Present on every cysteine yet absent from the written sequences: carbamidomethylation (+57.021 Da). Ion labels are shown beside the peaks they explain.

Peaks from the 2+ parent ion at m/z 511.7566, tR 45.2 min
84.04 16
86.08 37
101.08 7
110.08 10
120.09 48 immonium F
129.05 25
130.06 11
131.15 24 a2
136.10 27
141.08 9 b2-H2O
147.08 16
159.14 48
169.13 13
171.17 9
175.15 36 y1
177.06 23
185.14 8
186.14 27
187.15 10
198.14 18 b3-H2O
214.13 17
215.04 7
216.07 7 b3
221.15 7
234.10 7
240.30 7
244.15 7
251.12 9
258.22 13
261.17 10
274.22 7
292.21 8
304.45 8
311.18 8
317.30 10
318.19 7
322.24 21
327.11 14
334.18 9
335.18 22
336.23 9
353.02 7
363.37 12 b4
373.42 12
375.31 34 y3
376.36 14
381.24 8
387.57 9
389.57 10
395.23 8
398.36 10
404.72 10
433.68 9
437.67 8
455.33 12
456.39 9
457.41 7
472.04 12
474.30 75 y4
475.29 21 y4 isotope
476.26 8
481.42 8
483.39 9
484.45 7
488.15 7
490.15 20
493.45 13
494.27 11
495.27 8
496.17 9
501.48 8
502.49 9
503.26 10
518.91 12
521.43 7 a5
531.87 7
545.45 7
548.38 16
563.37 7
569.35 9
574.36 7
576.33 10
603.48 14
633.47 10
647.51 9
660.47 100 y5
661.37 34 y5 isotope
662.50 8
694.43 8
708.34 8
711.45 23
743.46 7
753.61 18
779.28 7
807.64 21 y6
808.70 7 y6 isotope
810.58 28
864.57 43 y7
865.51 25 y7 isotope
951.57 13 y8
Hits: {"ASGFWVAER": "99%"}
PTMs: none
Monoisotopic mass: 1021.4981 Da
Cleavages seen: 7 of 8
Organism: Toxoplasma gondii
Precursor neutral mass: 1021.499 Da

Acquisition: Taxonomy: Toxoplasma gondii. The protein sample was treated with trypsin for digestion. Analysis was carried out on Orbitrap Eclipse. Low-resolution MS/MS; allow 0.5 m/z on fragment masses.